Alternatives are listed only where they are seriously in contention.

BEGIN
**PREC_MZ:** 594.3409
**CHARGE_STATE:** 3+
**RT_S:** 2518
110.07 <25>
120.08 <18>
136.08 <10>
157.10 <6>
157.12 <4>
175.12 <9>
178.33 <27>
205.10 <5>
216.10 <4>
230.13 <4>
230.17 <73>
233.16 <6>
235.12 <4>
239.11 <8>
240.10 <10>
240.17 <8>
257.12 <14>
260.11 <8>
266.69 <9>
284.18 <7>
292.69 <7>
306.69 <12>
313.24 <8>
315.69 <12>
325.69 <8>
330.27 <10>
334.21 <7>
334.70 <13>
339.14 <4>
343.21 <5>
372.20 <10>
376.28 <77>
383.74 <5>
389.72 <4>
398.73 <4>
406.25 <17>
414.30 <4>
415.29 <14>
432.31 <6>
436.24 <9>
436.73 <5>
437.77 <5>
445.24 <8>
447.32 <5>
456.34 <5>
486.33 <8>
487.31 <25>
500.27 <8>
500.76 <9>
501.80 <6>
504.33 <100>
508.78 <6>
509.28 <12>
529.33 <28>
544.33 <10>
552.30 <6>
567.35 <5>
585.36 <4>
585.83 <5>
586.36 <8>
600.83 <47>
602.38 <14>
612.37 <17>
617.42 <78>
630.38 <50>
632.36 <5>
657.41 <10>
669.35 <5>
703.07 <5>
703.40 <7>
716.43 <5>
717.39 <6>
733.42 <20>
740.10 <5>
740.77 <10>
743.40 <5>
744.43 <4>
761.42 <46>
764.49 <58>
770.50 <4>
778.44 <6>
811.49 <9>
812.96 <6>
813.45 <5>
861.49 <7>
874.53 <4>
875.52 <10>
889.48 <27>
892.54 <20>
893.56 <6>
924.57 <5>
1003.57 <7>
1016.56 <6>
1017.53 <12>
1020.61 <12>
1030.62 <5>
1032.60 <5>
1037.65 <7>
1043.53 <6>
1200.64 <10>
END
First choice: K(tmt)GNTMQQFLQK(tmt)
Conf.: probable
Monoisotopic mass: 1780.0071 Da | Error: -3.5 ppm | Backbone bonds with an ion: 9 of 10 | Protein's organism: Homo sapiens | Measured neutral mass: 1780.001 Da | Order not fixed by the main ion series: K1-G2
Labelled peaks: 376.28 is y(1); 504.33 is y(2); 617.42 is y(3); 764.49 is y(4); 892.54 is y(5); 1020.61 is y(6); 415.29 is b(2); 529.33 is b(3); 630.38 is b(4); 315.69 is b(4)++; 761.42 is b(5); 889.48 is b(6); 445.24 is b(6)++; 1017.53 is b(7); 509.28 is b(7)++; 486.33 is y(2)-H2O; 487.31 is y(2)-NH3; 875.52 is y(5)-NH3; 1003.57 is y(6)-NH3; 612.37 is b(4)-H2O; 306.69 is b(4)-H2O++; 372.20 is b(5)-H2O++; 436.24 is b(6)-H2O++; 436.73 is b(6)-NH3++; 500.27 is b(7)-H2O++; 330.27 is a(1); 602.38 is a(4); 733.42 is a(5); 861.49 is a(6); 216.10 is internal NT; 257.12 is internal QQ; 260.11 is internal MQ; 120.08 is imm F; 230.17 is intact tag; 500.76 is b(7)-H2O++ iso1

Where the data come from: Taxonomy: Homo sapiens. Experimental condition: material: cultured cells. The peptides come from proteins digested with trypsin. For these measurements the instrument was Orbitrap Fusion Lumos and fragmentation was done by HCD.